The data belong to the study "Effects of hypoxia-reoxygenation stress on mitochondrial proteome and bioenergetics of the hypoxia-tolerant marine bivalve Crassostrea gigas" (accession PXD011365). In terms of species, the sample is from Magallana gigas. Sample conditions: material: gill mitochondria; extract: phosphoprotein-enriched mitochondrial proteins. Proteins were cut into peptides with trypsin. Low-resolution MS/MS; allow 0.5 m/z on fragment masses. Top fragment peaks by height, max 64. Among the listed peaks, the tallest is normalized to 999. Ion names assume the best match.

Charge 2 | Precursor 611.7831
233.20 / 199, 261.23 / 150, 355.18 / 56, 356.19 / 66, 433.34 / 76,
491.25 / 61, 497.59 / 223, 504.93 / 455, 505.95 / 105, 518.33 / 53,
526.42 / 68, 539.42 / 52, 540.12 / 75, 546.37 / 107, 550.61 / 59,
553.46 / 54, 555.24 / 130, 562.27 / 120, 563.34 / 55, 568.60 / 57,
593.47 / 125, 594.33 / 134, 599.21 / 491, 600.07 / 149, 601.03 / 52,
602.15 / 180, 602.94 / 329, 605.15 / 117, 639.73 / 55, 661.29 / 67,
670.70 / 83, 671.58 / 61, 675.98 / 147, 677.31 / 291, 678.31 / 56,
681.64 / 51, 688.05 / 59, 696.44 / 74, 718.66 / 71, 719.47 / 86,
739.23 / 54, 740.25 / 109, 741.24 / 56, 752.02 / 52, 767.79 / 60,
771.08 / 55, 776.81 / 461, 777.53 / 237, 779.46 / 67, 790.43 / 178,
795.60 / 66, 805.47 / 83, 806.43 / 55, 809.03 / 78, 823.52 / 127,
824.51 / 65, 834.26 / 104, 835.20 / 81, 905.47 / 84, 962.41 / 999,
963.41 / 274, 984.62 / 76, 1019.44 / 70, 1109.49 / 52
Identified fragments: 491.25 y5+ | 562.27 y6+ +A | 677.31 y7+ +D | 790.43 y8+ +L | 905.47 y9+ +D | 962.41 y10+ +G | 1109.49 y11+ +F | 555.24 y11++ | 261.23 b2+ +LF | 433.34 b4+ +GD | 546.37 b5+ +L | 661.29 b6+ +D | 1019.44 b10+ | 233.20 a2+ | 518.33 a5+ | 602.94 precursor-H2O++ | 563.34 y6+ isotope | 678.31 y7+ isotope | 963.41 y10+ isotope
Best candidate: LFGDLDADGDGK
How sure: secure
Close rivals: nothing close
Mods: none
Elemental formula: C52H79N13O21
Error: +0.2 ppm
Share of listed intensity explained: 40%
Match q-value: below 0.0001
Observed mass: 1221.552 Da
Order taken from the database: D8-D10, G11-K12